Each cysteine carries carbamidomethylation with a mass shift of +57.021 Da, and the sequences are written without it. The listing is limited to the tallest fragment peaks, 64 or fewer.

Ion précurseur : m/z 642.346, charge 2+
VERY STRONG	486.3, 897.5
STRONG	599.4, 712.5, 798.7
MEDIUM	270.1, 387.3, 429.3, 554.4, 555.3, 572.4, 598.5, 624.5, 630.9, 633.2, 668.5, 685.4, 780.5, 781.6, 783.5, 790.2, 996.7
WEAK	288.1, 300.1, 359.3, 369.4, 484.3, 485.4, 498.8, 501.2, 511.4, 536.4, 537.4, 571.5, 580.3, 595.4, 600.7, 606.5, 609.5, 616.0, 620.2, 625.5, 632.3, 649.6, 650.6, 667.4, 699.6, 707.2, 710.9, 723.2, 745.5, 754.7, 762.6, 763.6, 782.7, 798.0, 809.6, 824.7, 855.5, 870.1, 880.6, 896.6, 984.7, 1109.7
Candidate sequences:
1) SSLVNAILGEDR[Label:13C(6)15N(4)]	firm, 99%
Modified residues: a heavy SILAC label on R12
Calculated monoisotopic mass: 1282.6756 Da
Cleavages seen: 9 of 11
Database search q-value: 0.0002
Protein's organism: Staphylococcus aureus
Observed mass: 1282.677 Da
Identified fragments:
m/z 486.3: y4
m/z 897.5: y8
m/z 599.4: y5
m/z 712.5: y6
m/z 798.7: b8
m/z 783.5: y7
m/z 555.3: b6-NH3 or y10^2
m/z 780.5: b8-H2O
m/z 996.7: y9
m/z 387.3: b4
m/z 270.1: b3-H2O
m/z 685.4: b7
m/z 668.5: b7-NH3
m/z 633.2: parent-H2O^2
m/z 554.4: b6-H2O
m/z 572.4: b6
m/z 429.3: y3
m/z 667.4: b7-H2O
m/z 855.5: b9
m/z 300.1: y2
m/z 288.1: b3
m/z 501.2: b5
m/z 484.3: b5-NH3
m/z 359.3: a4
m/z 1109.7: y10
m/z 880.6: y8-NH3
m/z 984.7: b10
m/z 369.4: b4-H2O

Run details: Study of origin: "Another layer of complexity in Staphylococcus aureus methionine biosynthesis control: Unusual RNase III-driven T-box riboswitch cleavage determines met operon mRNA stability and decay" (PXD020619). Sample source (organism): Staphylococcus aureus subsp. aureus str. Newman. The peptides come from proteins digested with trypsin. Frag. method: CID. Fragment masses are of low resolution, good to about 0.5 m/z.